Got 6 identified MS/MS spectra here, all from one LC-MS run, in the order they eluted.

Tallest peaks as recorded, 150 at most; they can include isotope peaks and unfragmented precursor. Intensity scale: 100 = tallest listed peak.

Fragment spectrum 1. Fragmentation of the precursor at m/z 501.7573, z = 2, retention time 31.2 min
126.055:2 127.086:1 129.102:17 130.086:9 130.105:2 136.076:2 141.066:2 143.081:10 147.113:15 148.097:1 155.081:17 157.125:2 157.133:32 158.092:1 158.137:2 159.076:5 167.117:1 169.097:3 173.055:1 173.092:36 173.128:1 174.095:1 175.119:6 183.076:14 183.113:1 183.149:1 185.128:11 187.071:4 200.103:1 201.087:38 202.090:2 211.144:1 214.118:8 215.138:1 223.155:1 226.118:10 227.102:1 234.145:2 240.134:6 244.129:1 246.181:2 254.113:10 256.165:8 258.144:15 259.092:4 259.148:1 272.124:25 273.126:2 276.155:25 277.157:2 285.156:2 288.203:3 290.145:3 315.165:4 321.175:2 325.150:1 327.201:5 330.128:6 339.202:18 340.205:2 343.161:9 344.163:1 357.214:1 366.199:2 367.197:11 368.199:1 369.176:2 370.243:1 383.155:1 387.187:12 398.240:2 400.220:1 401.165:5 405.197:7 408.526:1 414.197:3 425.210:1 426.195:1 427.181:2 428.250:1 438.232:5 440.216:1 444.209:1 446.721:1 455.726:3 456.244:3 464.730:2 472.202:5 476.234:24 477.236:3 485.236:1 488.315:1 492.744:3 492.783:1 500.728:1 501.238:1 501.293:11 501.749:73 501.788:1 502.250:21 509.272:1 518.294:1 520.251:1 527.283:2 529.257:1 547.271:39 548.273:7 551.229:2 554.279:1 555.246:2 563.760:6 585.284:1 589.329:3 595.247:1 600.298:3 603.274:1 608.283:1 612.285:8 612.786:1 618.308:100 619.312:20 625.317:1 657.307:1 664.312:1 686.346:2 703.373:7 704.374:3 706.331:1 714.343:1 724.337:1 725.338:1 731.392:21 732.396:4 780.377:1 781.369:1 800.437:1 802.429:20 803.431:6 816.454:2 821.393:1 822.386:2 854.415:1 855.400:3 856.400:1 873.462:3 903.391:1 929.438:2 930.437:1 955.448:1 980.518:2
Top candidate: EAAIAAAEEK
Certainty: 99%
Peak assignments: 618.308 y6, 547.271 y5, 201.087 b2, 173.092 a2, 272.124 b3, 276.155 y2, 476.234 y4, 731.392 y7, 619.312 y6 M+1, 802.429 y8, 129.102 y1-H2O, 258.144 y2-H2O, 147.113 y1, 183.076 b2-H2O, 387.187 y3-H2O, 367.197 b4-H2O, 143.081 internal AA, 254.113 b3-H2O, 343.161 internal AAAE, 130.086 y1-NH3, 256.165 internal AAI, 214.118 internal AAA, 548.273 y5 M+1, 405.197 y3, 803.431 y8 M+1, 330.128 internal AEE, 401.165 internal AAEE, 438.232 b5-H2O, 327.201 internal AAIA, 732.396 y7 M+1, 259.092 internal EE, 600.298 y6-H2O, 477.236 y4 M+1, 456.244 b5, 873.462 y9, 277.157 y2 M+1, 273.126 b3 M+1, 366.199 y7^2, 130.105 y1-H2O M+1, 527.283 b6, 202.090 b2 M+1, 244.129 a3, 529.257 y5-H2O, 368.199 b4-H2O M+1, 174.095 a2 M+1, 509.272 b6-H2O, 428.250 a5, 259.148 y2-H2O M+1, 344.163 internal AAAE M+1
Another precursor seems to contribute: ALPPPNNHIDDSSK/3 at m/z 502.25, with 185.128 b2, 234.145 y2, 321.175 y3, 551.229 y5, 664.312 y6, 704.374 b7

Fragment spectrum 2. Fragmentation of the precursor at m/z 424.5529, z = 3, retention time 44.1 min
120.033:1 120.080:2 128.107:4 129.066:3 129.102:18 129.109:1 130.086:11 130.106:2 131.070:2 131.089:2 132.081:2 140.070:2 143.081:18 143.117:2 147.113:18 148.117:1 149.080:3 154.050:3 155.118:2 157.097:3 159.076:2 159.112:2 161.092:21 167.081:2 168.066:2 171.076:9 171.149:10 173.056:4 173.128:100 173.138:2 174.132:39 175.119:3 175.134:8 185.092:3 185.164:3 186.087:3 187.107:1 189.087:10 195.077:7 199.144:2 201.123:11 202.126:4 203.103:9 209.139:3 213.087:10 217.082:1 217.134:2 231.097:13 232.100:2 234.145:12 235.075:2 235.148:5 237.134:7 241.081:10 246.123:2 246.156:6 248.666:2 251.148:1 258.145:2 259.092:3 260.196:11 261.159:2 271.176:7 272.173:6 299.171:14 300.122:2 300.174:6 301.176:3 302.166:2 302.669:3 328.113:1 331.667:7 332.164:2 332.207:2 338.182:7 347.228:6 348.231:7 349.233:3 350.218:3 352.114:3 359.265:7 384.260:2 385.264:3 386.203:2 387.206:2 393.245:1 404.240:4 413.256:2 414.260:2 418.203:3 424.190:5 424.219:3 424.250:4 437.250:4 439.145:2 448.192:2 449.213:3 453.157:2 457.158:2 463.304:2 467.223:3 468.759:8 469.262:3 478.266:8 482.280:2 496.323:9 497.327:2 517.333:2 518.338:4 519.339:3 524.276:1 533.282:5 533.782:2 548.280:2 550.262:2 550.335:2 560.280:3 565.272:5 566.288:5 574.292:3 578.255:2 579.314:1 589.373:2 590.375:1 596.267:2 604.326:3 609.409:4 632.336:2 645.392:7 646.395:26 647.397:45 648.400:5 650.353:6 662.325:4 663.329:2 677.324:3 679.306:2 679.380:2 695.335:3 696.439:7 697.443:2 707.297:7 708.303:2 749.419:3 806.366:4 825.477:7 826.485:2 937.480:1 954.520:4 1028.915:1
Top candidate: STEEESLHVLK
Certainty: 99%
Peak assignments: 161.092 a2, 147.113 y1, 129.102 y1-H2O, 130.086 y1-NH3, 260.196 y2, 189.087 b2, 496.323 y4, 171.076 b2-H2O, 468.759 y8-H2O^2, 696.439 y6, 359.265 y3, 338.182 internal SLH, 825.477 y7, 533.282 y9-H2O^2, 437.250 internal SLHV, 609.409 y5, 954.520 y8, 404.240 y7-H2O^2, 467.223 internal ESLH, 350.218 internal LHV, 469.262 y8-H2O^2 M+1, 497.327 y4 M+1, 130.106 y1-H2O M+1, 248.666 y4^2, 533.782 y9-H2O^2 M+1, 448.192 b8-H2O^2, 826.485 y7 M+1, 300.122 b3-H2O, 131.089 y1-NH3 M+1, 463.304 internal LHVL, 697.443 y6 M+1, 148.117 y1 M+1
Another precursor seems to contribute: TVGAGIISK/2 at m/z 423.26, with 201.123 b2, 234.145 y2, 258.145 b3, 347.228 y3, 386.203 b5, 517.333 y5, 645.392 y7

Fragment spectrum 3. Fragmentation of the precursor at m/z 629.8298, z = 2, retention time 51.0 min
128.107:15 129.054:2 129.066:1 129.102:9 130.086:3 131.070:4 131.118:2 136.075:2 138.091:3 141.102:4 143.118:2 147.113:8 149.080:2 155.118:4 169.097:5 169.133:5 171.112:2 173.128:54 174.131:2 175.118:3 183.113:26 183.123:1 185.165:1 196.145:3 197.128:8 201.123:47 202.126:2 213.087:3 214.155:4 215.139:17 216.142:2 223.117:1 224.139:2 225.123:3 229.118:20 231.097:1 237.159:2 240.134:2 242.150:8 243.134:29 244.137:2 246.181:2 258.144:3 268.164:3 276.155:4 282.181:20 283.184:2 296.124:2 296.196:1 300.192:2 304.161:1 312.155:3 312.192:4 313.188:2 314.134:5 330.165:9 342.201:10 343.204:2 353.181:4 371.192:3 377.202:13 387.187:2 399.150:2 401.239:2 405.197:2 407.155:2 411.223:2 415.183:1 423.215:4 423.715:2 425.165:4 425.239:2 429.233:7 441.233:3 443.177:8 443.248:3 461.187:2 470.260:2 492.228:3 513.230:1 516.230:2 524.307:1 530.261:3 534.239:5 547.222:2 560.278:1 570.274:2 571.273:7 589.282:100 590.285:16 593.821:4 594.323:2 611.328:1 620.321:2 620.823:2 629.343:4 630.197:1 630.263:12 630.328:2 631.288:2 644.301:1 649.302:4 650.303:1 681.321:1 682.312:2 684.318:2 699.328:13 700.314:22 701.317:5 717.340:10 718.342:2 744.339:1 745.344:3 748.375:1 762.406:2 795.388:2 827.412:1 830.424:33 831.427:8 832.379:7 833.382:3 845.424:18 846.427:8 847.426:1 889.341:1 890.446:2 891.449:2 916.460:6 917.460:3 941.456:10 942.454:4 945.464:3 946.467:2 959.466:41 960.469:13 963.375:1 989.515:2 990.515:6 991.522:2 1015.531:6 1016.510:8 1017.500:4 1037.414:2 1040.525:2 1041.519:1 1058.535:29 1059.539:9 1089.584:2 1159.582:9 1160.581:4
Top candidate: VTVELQPDTEK
Certainty: 99%
Peak assignments: 589.282 y5, 173.128 a2, 201.123 b2, 959.466 y8, 830.424 y7, 1058.535 y9, 243.134 internal EL, 183.113 b2-H2O, 700.314 y6-NH3, 282.181 b3-H2O, 229.118 internal VE, 215.139 internal EL-CO, 590.285 y5 M+1, 960.469 y8 M+1, 699.328 y6-H2O, 377.202 y3, 342.201 internal VEL, 717.340 y6, 941.456 y8-H2O, 330.165 internal TVE, 1059.539 y9 M+1, 129.102 y1-H2O, 1159.582 y10, 831.427 y7 M+1, 242.150 internal LQ, 443.177 internal PDTE, 147.113 y1, 571.273 y5-H2O, 429.233 b4, 314.134 internal PDT, 701.317 y6-NH3 M+1, 214.155 internal LQ-CO, 1160.581 y10 M+1, 942.454 y8-H2O M+1, 276.155 y2, 353.181 internal ELQ-H2O, 258.144 y2-H2O, 225.123 internal EL-H2O, 443.248 internal TVEL, 492.228 y4, 371.192 internal ELQ, 130.086 y1-NH3, 312.155 internal TVE-H2O, 213.087 internal PD, 411.223 b4-H2O, 470.260 internal VELQ, 401.239 a4, 174.131 a2 M+1, 296.124 internal PDT-H2O, 244.137 internal EL M+1, 300.192 b3, 202.126 b2 M+1, 718.342 y6 M+1, 343.204 internal VEL M+1, 283.184 b3-H2O M+1, 216.142 internal EL-CO M+1, 1040.525 y9-H2O, 231.097 internal TE, 524.307 b5-H2O

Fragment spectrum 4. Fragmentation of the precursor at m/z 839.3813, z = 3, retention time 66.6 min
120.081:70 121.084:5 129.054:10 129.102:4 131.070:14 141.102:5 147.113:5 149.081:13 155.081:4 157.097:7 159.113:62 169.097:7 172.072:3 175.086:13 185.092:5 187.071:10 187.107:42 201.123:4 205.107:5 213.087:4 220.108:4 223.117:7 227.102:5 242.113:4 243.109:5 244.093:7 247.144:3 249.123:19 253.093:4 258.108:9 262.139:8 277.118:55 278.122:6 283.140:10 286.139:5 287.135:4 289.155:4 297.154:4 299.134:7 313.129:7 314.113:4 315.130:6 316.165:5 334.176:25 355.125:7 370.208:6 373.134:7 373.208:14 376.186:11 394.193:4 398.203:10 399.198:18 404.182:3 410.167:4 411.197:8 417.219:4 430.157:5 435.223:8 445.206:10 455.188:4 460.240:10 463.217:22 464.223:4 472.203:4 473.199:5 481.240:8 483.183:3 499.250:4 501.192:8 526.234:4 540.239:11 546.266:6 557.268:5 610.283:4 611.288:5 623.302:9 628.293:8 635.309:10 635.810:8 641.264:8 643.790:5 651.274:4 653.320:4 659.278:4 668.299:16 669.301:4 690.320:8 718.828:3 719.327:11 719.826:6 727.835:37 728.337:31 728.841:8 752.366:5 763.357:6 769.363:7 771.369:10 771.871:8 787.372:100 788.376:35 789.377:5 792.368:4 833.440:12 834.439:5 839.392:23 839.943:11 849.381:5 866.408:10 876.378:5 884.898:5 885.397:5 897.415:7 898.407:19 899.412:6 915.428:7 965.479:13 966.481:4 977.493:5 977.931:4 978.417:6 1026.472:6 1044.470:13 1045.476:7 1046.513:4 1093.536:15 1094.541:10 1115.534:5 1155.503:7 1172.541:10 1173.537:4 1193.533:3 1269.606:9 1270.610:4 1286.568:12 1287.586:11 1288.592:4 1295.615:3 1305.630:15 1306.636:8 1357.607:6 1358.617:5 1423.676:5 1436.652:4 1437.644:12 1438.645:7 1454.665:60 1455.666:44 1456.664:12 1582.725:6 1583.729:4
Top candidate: SVFEVGEADGAPANQEQPGSFHDK
Certainty: 99%
Peak assignments: 787.372 y7, 120.081 immonium F, 159.113 a2, 1454.665 y13, 277.118 internal FE, 1455.666 y13 M+1, 187.107 b2, 727.835 y13^2, 788.376 y7 M+1, 728.337 y13^2 M+1, 334.176 b3, 463.217 b4, 249.123 internal FE-CO, 898.407 y8-NH3, 399.198 y3, 668.299 internal PANQEQ, 1044.470 y9, 1437.644 y13-NH3, 1286.568 y11, 1456.664 y13 M+2, 376.186 internal VFE, 719.327 y13-NH3^2, 540.239 internal PANQE, 187.071 internal GE, 1172.541 y10, 445.206 b4-H2O, 283.140 internal PAN, 258.108 internal QE, 411.197 internal PANQ, 262.139 y2, 728.841 y13^2 M+2, 435.223 a4, 641.264 internal PGSFHD, 690.320 y6, 1045.476 y9 M+1, 373.134 internal GEAD, 169.097 b2-H2O, 769.363 y7-H2O, 897.415 y8-H2O, 244.093 internal ADG, 915.428 y8, 1155.503 y10-NH3, 157.097 internal VG, 1438.645 y13-NH3 M+1, 899.412 y8-NH3 M+1, 278.122 internal FE M+1, 1357.607 y12, 315.130 internal ADGA, 546.266 y4, 719.826 y13-NH3^2 M+1, 1582.725 y15, 763.357 y14^2, 121.084 immonium F M+1, 147.113 y1, 884.898 y17^2, 286.139 internal EVG, 789.377 y7 M+2, 1358.617 y12 M+1, 885.397 y17^2 M+1, 243.109 internal NQ, 849.381 y16^2, 876.378 y17-NH3^2, 643.790 y11^2, 316.165 b3-H2O, 464.223 b4 M+1, 1583.729 y15 M+1, 297.154 internal GAPA, 253.093 internal HD, 1173.537 y10 M+1, 129.102 y1-H2O, 1436.652 y13-H2O, 242.113 internal PGS, 155.081 internal PG, 669.301 internal PANQEQ M+1, 977.931 y19^2, 394.193 y7^2, 247.144 internal VF, 718.828 y13-H2O^2

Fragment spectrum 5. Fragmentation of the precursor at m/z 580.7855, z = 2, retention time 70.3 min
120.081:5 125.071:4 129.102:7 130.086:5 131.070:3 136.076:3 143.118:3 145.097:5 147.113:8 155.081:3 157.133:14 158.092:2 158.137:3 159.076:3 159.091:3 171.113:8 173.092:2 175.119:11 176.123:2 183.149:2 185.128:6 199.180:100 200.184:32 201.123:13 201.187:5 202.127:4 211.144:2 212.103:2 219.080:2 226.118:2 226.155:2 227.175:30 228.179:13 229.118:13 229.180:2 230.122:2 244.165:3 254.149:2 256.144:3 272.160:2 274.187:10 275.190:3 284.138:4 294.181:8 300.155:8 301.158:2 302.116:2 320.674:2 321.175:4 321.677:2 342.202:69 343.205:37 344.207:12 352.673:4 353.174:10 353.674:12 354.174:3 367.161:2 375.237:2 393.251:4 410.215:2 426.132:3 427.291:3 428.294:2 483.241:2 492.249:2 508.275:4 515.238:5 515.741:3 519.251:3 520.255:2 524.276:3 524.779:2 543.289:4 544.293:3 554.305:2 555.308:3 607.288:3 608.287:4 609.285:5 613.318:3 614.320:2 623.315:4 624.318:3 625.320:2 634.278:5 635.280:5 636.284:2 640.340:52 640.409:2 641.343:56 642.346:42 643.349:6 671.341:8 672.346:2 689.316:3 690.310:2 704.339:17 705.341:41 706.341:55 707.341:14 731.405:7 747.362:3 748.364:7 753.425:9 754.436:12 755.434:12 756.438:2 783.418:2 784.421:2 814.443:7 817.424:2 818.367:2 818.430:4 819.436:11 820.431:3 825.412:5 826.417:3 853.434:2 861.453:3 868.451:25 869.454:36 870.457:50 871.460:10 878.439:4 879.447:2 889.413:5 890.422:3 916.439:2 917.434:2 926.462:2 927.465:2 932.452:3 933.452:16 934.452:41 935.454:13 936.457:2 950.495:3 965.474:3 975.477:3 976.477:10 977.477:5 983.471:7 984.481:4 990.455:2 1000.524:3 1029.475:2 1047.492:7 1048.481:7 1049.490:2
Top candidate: IGTAM(+15.99)YDVFK
Certainty: 90%
Peak assignments: 147.113 y1, 671.341 y5, 171.113 b2, 294.181 y2, 129.102 y1-H2O, 1047.492 y9, 635.280 b6-H2O, 825.412 y7-CH4SO, 130.086 y1-NH3, 120.081 immonium F, 515.238 y9-H2O^2, 889.413 y7, 393.251 y3, 508.275 y4, 515.741 y9-H2O^2 M+1, 143.118 a2, 136.076 immonium Y, 826.417 y7-CH4SO M+1, 890.422 y7 M+1, 244.165 a3, 818.367 y6, 1029.475 y9-H2O, 926.462 y8-CH4SO, 636.284 b6-H2O M+1, 254.149 b3-H2O, 672.346 y5 M+1, 272.160 b3, 927.465 y8-CH4SO M+1, 990.455 y8, 375.237 y3-H2O
Another precursor seems to contribute: LIDLPGM(+15.99)EVR/2 at m/z 579.81, with 175.119 y1, 227.175 b2, 274.187 y2, 342.202 b3, 607.288 y5, 704.339 y6, 817.424 y7, 932.452 y8

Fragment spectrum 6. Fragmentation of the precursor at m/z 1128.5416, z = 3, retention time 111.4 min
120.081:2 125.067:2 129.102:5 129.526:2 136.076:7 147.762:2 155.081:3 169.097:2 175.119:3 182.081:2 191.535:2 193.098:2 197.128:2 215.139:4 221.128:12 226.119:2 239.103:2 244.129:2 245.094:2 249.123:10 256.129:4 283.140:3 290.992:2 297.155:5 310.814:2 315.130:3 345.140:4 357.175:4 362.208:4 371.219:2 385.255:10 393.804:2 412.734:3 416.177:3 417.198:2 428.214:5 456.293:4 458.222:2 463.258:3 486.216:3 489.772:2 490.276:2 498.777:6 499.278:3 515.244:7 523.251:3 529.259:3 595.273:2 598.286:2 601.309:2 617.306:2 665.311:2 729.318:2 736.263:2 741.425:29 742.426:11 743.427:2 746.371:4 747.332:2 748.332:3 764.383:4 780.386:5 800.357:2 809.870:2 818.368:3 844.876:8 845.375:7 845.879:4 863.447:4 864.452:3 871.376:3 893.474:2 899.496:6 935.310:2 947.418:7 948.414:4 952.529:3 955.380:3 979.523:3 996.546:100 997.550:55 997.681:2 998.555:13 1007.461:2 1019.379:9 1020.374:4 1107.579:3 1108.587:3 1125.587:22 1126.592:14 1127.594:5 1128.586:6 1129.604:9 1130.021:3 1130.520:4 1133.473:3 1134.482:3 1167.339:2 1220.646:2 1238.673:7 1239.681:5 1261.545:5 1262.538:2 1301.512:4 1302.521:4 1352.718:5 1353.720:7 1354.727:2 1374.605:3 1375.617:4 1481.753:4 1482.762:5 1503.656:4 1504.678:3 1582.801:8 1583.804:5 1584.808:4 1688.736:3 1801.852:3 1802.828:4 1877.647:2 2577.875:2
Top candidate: DKGDVTMAEGEQLENALTENLEPGTPSTAPIR
Certainty: 99%
Peak assignments: 996.546 y10, 997.550 y10 M+1, 741.425 y7, 1125.587 y11, 1126.592 y11 M+1, 998.555 y10 M+2, 742.426 y7 M+1, 385.255 y3, 249.123 b5-H2O^2, 844.876 b16^2, 1582.801 y15, 947.418 b9, 1353.720 y13 M+1, 1238.673 y12, 845.375 b16^2 M+1, 515.244 b5, 498.777 y10^2, 899.496 y9, 1127.594 y11 M+2, 1239.681 y12 M+1, 428.214 internal GEQL, 1583.804 y15 M+1, 1482.762 y14 M+1, 1261.545 b12, 1352.718 y13, 362.208 y7-H2O^2, 1481.753 y14, 357.175 internal LEN, 215.139 internal LT, 1375.617 b13 M+1, 456.293 y4, 256.129 internal PGT, 345.140 internal TEN, 1503.656 b14, 1584.808 y15 M+2, 845.879 b16^2 M+2, 948.414 b9 M+1, 416.177 b4, 315.130 internal GEQ, 818.368 b8, 499.278 y10^2 M+1, 175.119 y1, 1374.605 b13, 1801.852 b17, 486.216 internal ENLE, 155.081 internal PG, 412.734 y8-H2O^2, 1688.736 b16, 1107.579 y11-H2O, 979.523 y10-NH3, 283.140 b3-H2O, 1108.587 y11-H2O M+1, 1134.482 b11 M+1, 1133.473 b11, 598.286 b6-H2O, 226.119 b2-H2O, 800.357 b8-H2O, 1354.727 y13 M+2, 458.222 internal LTEN, 244.129 b2, 490.276 y10-H2O^2 M+1, 743.427 y7 M+2, 1007.461 b19-H2O^2, 1220.646 y12-H2O, 1262.538 b12 M+1, 729.318 b7-H2O, 371.219 y7^2, 169.097 internal AP, 197.128 internal LT-H2O, 489.772 y10-H2O^2, 747.332 b7

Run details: Organism(s): Marchantia polymorpha. Peptides were produced with trypsin as the protease. Measured on Orbitrap Exploris 480 (HCD).